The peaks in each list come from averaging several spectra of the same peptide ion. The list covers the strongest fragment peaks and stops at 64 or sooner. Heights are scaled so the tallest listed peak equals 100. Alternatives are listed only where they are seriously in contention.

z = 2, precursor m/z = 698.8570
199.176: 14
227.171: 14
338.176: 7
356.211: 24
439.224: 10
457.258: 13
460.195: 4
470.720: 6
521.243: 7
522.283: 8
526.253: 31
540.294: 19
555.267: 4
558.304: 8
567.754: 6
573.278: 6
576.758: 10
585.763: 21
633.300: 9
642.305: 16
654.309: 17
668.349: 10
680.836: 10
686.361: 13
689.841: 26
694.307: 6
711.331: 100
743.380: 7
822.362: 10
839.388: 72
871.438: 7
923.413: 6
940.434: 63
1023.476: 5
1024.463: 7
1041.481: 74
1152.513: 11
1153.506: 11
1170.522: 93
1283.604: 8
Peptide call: IIETTQGQSTYR [0.99]
Cleavages seen: 10 of 11
Residues whose order the peaks leave open: Y11-R12
What each peak is:
y2+	338.176
y3+	439.224
y4+	526.253
y5+	654.309
y6+	711.331
y7+	839.388
y8+	940.434
y8++	470.720
y9+	1041.481
y9++	521.243
y10+	1170.522
y10++	585.763
y11+	1283.604
y11++	642.305
b2+	227.171
b3+	356.211
b4+	457.258
b5+	558.304
b6+	686.361
b7+	743.380
b8+	871.438
y6-NH3+	694.307
y7-NH3+	822.362
y8-NH3+	923.413
y9-H2O+	1023.476
y10-H2O+	1152.513
y10-H2O++	576.758
y11-H2O++	633.300
b5-H2O+	540.294
b6-H2O+	668.349
a2+	199.176
precursor-H2O++	689.841
int(ETTQ)	460.195
y10-H2O+ isotope	1153.506

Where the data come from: Source organism: Zea mays. Ions fragmented via CID.